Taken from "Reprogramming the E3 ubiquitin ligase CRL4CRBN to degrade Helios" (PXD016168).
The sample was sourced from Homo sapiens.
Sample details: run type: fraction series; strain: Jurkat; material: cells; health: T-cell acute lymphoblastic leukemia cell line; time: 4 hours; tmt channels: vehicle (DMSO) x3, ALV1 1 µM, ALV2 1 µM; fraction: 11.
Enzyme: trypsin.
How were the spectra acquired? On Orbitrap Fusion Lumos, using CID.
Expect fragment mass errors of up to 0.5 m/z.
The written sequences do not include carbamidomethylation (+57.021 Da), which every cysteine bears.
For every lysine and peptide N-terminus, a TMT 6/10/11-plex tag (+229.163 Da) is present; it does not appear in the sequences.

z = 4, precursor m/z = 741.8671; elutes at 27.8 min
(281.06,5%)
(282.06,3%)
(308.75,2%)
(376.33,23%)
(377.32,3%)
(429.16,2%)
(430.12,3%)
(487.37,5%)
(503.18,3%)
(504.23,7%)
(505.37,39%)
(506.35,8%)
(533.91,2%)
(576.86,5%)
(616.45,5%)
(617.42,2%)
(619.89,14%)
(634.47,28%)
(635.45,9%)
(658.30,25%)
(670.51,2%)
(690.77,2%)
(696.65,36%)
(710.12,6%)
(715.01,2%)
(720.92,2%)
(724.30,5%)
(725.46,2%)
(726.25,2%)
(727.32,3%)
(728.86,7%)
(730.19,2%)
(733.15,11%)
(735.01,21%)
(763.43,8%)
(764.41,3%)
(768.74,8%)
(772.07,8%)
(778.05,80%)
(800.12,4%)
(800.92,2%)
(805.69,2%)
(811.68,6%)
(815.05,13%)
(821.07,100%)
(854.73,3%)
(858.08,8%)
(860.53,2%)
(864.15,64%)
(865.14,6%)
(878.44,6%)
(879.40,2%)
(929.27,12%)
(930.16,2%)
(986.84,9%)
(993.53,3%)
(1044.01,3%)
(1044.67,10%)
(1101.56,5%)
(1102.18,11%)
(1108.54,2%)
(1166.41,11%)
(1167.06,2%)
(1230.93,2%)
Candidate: KLPREEEEEEEDDDEEEK [99%]
Formula: C115[13C]12H201N26[15N]3O51
Taxon: Homo sapiens
Precursor neutral mass: 2963.439 Da
Order not fixed by the main ion series: K1-E9
Assigned peaks:
- 376.33: y1
- 377.32: y1 isotope
- 487.37: y2-18
- 505.37: y2
- 506.35: y2 isotope
- 616.45: y3-18
- 617.42: y3-18 isotope
- 634.47: y3
- 635.45: y3 isotope
- 658.30: b12(3+)
- 696.65: b13(3+)
- 735.01: b14(3+)
- 763.43: y4
- 764.41: y4 isotope
- 778.05: b15(3+)
- 800.12: b9(2+)
- 821.07: b16(3+)
- 864.15: b17(3+) or b10(2+)
- 878.44: y5
- 879.40: y5 isotope
- 929.27: b11(2+)
- 986.84: b12(2+)
- 993.53: y6
- 1044.01: b13(2+)
- 1101.56: b14(2+)
- 1108.54: y7
- 1166.41: b15(2+)